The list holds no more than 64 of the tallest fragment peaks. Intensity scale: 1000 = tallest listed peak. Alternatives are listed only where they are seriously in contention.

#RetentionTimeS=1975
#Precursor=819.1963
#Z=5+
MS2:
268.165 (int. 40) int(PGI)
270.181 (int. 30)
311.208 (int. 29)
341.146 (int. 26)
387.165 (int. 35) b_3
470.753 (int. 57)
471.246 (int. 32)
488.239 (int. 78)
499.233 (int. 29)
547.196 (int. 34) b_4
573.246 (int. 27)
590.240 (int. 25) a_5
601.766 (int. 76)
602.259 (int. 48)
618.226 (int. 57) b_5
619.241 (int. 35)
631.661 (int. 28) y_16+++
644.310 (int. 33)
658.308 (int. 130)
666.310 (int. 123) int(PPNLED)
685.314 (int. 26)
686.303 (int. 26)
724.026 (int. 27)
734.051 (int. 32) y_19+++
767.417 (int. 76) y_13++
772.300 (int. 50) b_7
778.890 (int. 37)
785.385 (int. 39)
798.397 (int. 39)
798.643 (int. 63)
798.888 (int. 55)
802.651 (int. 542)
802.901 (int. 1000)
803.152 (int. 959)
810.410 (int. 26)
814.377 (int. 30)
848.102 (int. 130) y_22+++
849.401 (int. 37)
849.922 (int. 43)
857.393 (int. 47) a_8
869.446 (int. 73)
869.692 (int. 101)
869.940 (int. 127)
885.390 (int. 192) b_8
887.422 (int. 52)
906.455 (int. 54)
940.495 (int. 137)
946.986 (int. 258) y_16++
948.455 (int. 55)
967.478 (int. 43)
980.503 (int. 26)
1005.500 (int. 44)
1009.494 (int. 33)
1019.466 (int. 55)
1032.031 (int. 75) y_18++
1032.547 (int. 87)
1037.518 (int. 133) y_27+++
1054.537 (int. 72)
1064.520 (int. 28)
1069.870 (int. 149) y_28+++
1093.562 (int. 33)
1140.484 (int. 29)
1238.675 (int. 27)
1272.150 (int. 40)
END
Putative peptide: AEWC[Carbamidomethyl]APGIPPNLEDPNMHGLPFDAALRPHQSEQLQR
Match probability: 90%
Modifications: carbamidomethylation on C4
Elemental formula: C179H271N53O54S2
Precursor mass error: -1.9 ppm
Share of listed intensity explained: 24%
Bond coverage: 11 of 35
From protein: histidine kinase (MXAN_0612, Q1DEP3)
Residues: 227-262
Neutral mass: 4090.945 Da
Order taken from the database: A1-W3, P6-G7, P10-D14, P15-M17, G19-L20, P21-D23, A24-R36

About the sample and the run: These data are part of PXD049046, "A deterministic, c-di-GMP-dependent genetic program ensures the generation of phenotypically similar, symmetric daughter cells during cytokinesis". Sample origin: Myxococcus xanthus. The sample: material: cells; treatment: biotin 100 µM and cephalexin 35 µg/ml; time: 4 h; medium: 1% CTT liquid medium; extract: streptavidin enrichment of biotinylated proteins, on-bead tryptic digest. The protease used was trypsin. Instrument: Orbitrap Exploris 480; fragmentation: HCD.